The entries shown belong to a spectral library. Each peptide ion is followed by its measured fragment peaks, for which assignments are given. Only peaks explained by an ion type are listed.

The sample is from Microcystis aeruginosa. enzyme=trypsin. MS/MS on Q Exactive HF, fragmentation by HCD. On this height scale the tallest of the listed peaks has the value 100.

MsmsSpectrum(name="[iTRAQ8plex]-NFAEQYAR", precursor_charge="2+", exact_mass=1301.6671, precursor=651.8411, peaks=[(101.0712,11,"imm. Q"),(112.0870,12,"imm. R-NH3"),(136.0756,44,"imm. Y"),(158.0913,25,"y1-NH3"),(175.1187,100,"y1"),(229.1295,15,"y2-NH3"),(305.2096,13,"intact tag"),(419.2511,43,"b1"),(537.2770,25,"y4"),(566.3201,17,"b2"),(637.3579,15,"b3"),(737.3582,16,"y6"),(766.3975,12,"b4"),(884.4229,18,"y7"),(894.4521,14,"b5")])
Assignment confidence: 99%

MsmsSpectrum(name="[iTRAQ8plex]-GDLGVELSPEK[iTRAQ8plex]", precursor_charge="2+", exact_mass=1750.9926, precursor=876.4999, peaks=[(305.2099,19,"intact tag"),(362.2317,39,"b1"),(451.3152,70,"y1"),(477.2571,100,"b2"),(590.3441,22,"b3"),(647.3641,40,"b4"),(677.4094,42,"y3"),(718.4365,12,"a5"),(746.4299,29,"b5"),(764.4423,21,"y4"),(988.5547,27,"b7"),(1057.5751,19,"b8-H2O"),(1075.5839,14,"b8")])
Assignment confidence: 99%

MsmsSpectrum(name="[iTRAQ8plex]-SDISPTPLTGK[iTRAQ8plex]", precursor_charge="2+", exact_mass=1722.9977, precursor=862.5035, peaks=[(305.2097,13,"intact tag"),(392.2416,13,"b1"),(451.3157,21,"y1"),(489.2605,7,"b2-H2O"),(507.2688,100,"b2"),(508.3378,18,"y2"),(609.3840,14,"y3"),(620.3521,25,"b3"),(689.3727,14,"b4-H2O"),(707.3835,27,"b4"),(819.5194,32,"y5"),(887.4741,9,"b6-H2O"),(905.4816,15,"b6"),(1017.6218,16,"y7"),(1104.6530,10,"y8"),(1115.6152,8,"b8")])
Assignment confidence: 99%

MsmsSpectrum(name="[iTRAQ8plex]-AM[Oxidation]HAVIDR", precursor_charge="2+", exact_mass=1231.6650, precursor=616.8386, peaks=[(112.0871,12,"imm. R-NH3"),(158.0922,20,"y1-NH3"),(175.1188,100,"y1"),(273.1188,8,"y2-NH3"),(290.1454,7,"y2"),(376.2461,20,"b1"),(731.3815,6,"b4"),(830.4444,9,"b5"),(857.4260,6,"y7")])
Assignment confidence: 98%